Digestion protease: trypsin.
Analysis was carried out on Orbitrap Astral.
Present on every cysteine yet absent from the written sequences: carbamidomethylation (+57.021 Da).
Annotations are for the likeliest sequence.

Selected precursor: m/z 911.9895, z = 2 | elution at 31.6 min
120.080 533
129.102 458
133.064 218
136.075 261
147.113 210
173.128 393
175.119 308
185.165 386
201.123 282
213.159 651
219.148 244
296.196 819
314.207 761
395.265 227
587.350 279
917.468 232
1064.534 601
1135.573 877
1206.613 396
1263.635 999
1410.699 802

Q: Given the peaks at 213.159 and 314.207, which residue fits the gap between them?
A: Difference 101.048, in line with threonine (T) (residue mass 101.048).

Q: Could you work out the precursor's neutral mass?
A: 1821.964 Da, calculated as (m/z − 1.00728) × 2.

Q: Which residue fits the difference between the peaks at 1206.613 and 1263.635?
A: The observed gap, 57.022, agrees with the residue mass of glycine (G), 57.021.

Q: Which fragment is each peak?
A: Imm-F 120.08 | int VT-CO 173.13 | y1 175.12 | a2 185.17 | int VT 201.12 | b2 213.16 | b3-H2O 296.20 | b3 314.21 | b4-H2O 395.27 | y5 587.35 | y8 917.47 | y9 1064.53 | y10 1135.57 | y11 1206.61 | y12 1263.64 | y13 1410.70

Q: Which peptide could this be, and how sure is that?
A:
- LVTVFGAAFNTDEVIAR	secure